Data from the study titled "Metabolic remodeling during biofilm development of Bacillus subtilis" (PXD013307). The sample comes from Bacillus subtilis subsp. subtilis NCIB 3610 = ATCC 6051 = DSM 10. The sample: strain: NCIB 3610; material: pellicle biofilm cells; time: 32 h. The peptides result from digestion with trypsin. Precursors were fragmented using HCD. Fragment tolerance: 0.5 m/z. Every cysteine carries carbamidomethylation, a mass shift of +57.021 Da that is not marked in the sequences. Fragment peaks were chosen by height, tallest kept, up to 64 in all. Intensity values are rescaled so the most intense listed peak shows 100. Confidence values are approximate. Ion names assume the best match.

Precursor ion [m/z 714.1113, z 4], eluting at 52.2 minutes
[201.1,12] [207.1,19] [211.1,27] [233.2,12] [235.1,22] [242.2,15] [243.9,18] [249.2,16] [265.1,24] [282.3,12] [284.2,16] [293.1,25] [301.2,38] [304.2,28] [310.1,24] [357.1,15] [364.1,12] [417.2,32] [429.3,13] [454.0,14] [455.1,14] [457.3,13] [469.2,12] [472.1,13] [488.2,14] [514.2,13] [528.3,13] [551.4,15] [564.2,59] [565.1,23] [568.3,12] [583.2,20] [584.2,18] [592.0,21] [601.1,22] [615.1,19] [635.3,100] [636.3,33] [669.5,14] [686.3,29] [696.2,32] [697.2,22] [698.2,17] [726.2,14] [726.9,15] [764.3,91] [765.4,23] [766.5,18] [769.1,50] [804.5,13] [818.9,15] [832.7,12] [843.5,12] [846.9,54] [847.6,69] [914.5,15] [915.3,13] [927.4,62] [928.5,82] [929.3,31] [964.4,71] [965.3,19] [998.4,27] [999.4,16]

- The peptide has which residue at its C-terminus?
  Arginine (R).

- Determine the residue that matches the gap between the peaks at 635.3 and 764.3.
  The interval measures 129.0 and matches glutamate (E), residue mass 129.0.

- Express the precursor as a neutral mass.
  2852.416 Da, calculated as (m/z − 1.00728) × 4.

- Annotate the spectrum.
  y2 = 304.2 | y3 = 417.2 | y4 = 564.2 | y5 = 635.3 | y6 = 764.3 | y7 = 927.4 | y8 = 998.4 | b2 = 242.2 | b5 = 551.4 | b15^2+ = 769.1 | b17^2+ = 846.9 | b18^2+ = 928.5 | b19^2+ = 964.4 | y4 isotope = 565.1 | y5 isotope = 636.3 | y6 isotope = 765.4 | y8 isotope = 999.4

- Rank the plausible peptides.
  KIPLVFGSDAHQAGDVGYAYEAFLER [0.99]

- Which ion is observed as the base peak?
  Peak at m/z 635.3, assigned y5: the last 5 residues (AFLER), charge 1+.

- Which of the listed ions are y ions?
  y2, y3, y4, y5, y6, y7 and y8.

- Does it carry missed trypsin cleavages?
  The peptide has 1, after K1.